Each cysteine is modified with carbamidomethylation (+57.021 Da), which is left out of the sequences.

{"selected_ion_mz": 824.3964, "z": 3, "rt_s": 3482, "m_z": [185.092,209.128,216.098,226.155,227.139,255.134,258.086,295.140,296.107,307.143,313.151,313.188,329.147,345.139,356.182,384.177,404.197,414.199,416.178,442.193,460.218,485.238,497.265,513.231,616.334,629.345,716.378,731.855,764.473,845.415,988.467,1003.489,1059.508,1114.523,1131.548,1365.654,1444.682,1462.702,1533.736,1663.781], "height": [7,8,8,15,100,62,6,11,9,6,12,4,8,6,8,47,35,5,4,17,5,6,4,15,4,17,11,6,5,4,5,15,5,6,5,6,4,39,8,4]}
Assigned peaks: 185.092 int PS, 216.098 int SQ, 226.155 int PK, 227.139 a2+, 255.134 b2+, 295.140 int PSQ-H2O, 307.143 y2+, 313.151 int PSQ, 313.188 int SPK, 329.147 int QEA, 345.139 int SQE, 356.182 a3+, 384.177 b3+, 404.197 y3+, 416.178 int SQEA, 442.193 int PSQE, 460.218 int PSFQ, 497.265 b4+, 513.231 int PSQEA, 629.345 y5+, 716.378 y6+, 731.855 y13++, 845.415 y7+, 1003.489 y9+, 1114.523 y10-NH3+, 1131.548 y10+, 1365.654 y12+, 1444.682 y13-H2O+, 1462.702 y13+, 1533.736 y14+
Peptide call: [+26.0157]-DLELPSQEAPSFQGTESPKPCK, probability 90%
Share of listed intensity explained: 90%
Bond coverage: 13 of 21
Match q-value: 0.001
Source protein: Inactive rhomboid protein 2 (RHBDF2, Q6PJF5)
Residues: 161-182
Measured neutral mass: 2470.167 Da

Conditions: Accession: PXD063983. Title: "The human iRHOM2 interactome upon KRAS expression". Species of origin: Homo sapiens. Experimental condition: material: cells (anti-HA immunoprecipitate); genotype: HA-iRhom2 wild type; treatment: GFP control; medium: DMEM high glucose with 10% FBS; extract: anti-HA pull-down, on-bead tryptic digest. The proteins underwent trypsin digestion. Run on Q Exactive, fragmented with HCD.